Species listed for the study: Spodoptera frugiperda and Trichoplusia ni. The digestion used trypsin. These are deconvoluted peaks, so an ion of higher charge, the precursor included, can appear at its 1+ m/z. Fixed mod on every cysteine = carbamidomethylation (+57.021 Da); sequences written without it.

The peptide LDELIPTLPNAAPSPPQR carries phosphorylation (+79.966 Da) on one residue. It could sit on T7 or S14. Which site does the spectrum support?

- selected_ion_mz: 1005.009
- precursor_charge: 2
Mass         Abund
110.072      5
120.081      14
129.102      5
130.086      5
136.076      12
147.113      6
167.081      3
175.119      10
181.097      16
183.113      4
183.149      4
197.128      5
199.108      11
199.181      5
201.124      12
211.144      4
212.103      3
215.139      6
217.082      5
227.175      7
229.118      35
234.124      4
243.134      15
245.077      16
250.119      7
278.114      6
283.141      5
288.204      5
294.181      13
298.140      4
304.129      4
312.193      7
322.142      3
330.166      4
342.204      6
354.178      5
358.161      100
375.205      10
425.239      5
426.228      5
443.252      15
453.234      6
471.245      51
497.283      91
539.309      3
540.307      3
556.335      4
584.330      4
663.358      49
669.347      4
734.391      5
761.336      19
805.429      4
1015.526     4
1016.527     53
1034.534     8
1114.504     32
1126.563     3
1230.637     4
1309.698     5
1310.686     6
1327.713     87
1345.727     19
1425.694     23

S14 bears the modification, and the peptide is LDELIPTLPNAAPS(ph)PPQR. Putting the modification on S14 matches y6 at 761.336, y10 at 1114.504 and b13 at 1345.727; putting it on T7 does not.

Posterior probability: 0.99
Interpreted peaks: 175.119 [y1] | 497.283 [y4] | 761.336 [y6] | 1114.504 [y10] | 1425.694 [y13] | 229.118 [b2] | 358.161 [b3] | 471.245 [b4] | 584.330 [b5] | 1345.727 [b13] | 663.358 [y6-H3PO4] | 734.391 [y7-H3PO4] | 805.429 [y8-H3PO4] | 1016.527 [y10-H3PO4] | 453.234 [b4-H2O] | 201.124 [a2] | 330.166 [a3] | 443.252 [a4] | 556.335 [a5] | 181.097 [internal-PT-H2O] | 183.149 [internal-IP-CO] | 197.128 [internal-TL-H2O] | 199.108 [internal-PT] | 199.181 [internal-LI-CO] | 211.144 [internal-IP] | 212.103 [internal-PN] | 215.139 [internal-TL] | 217.082 [internal-DE-CO] | 227.175 [internal-LI] | 243.134 [internal-EL] | 245.077 [internal-DE] | 283.141 [internal-PNA] | 294.181 [internal-IPT-H2O] | 312.193 [internal-IPT] | 354.178 [internal-PNAA]